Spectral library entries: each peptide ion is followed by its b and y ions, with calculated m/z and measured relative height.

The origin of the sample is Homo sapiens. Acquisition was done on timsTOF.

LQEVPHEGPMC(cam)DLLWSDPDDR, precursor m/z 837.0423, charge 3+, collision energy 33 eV
242.150 229 b2
251.616 289 y4 2+
290.146 276 y2
352.646 233 y6 2+
371.193 110 b3
405.173 76 y3
445.686 246 y7 2+
470.261 194 b4
502.226 781 y4
502.228 470 y8 2+
558.770 211 y9 2+
559.769 194 b10 2+
567.314 88 b5
617.253 281 y5
639.784 209 b11 2+
696.298 162 y11 2+
697.297 130 b12 2+
704.285 999 y6
704.373 97 b6
753.839 233 b13 2+
810.345 214 y13 2+
810.381 349 b14 2+
833.415 171 b7
838.856 116 y14 2+
890.364 854 y7
890.437 73 b8
903.377 171 y15 2+
903.421 729 b15 2+
946.937 183 b16 2+
971.907 101 y16 2+
987.489 82 b9
1003.448 608 y8
1004.451 274 b17 2+
1020.433 300 y17 2+
1052.977 129 b18 2+
1069.967 225 y18 2+
1110.490 188 b19 2+
1116.532 82 y9
1118.530 112 b10
1134.488 281 y19 2+
1231.559 136 y10
1278.561 168 b11
1391.590 56 y11
1393.588 123 b12
1506.672 183 b13
1619.756 157 b14

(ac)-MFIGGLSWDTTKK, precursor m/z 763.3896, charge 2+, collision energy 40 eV
275.208 146 y2
321.127 999 b2
376.255 522 y3
434.211 453 b3
477.303 280 y4
491.232 338 b4
548.254 346 b5
592.330 338 y5
661.338 327 b6
748.370 104 b7
778.409 342 y6
865.441 338 y7
978.525 353 y8
1035.547 561 y9
1092.568 853 y10
1205.652 515 y11
1352.721 207 y12

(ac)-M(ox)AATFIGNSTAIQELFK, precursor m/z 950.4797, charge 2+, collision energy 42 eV
294.181 523 y2
332.127 608 b3
407.265 415 y3
433.175 999 b4
580.244 764 b5
664.366 313 y5
693.328 837 b6
750.349 403 b7
777.451 518 y6
848.488 548 y7
864.392 488 b8
949.535 325 y8
951.424 993 b9
1036.567 379 y9
1123.509 391 b11
1150.610 162 y10
1207.632 692 y11
1320.716 235 y12
1467.784 746 y13
1568.832 301 y14

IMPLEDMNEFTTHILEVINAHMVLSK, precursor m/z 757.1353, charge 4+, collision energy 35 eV
234.145 256 y2
245.132 529 b2
342.185 572 b3
347.229 363 y3
357.702 721 y6 2+
393.221 999 y7 2+
450.242 599 y8 2+
577.338 337 y5
620.840 406 y11 2+
714.397 305 y6
733.924 599 y13 2+
785.434 497 y7
802.453 267 y14 2+
899.477 224 y8
903.501 550 y16 2+
977.035 224 y17 2+
1012.561 208 y9
1098.578 289 y19 2+
1111.629 219 y10
1156.569 390 b20 2+
1164.098 662 y20 2+
1221.611 523 y21 2+
1240.672 272 y11
1286.133 443 y22 2+

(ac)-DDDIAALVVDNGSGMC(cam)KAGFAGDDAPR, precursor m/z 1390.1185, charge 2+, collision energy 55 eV
572.220 999 b5
643.257 642 b6
756.341 612 b7
855.409 805 b8
976.448 377 y10

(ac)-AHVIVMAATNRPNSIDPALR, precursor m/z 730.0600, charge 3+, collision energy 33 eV
251.114 262 b2
288.203 141 y2
350.182 951 b3
456.293 226 y4
463.266 379 b4
491.769 552 y9 2+
562.335 415 b5
571.320 222 y5
603.824 600 b11 2+
626.841 306 y11 2+
677.365 439 y12 2+
693.375 362 b6
712.884 218 y13 2+
748.402 310 y14 2+
764.412 210 b7
813.923 910 y15 2+
835.449 205 b8
863.457 503 y16 2+
866.944 197 b16 2+
915.470 548 b17 2+
919.999 999 y17 2+
950.989 411 b18 2+
969.533 302 y18 2+
1038.063 286 y19 2+

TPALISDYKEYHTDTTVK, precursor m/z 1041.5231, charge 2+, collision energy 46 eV
383.229 620 b4
496.313 438 b5
801.410 780 y7
964.473 561 y8
1118.573 999 b10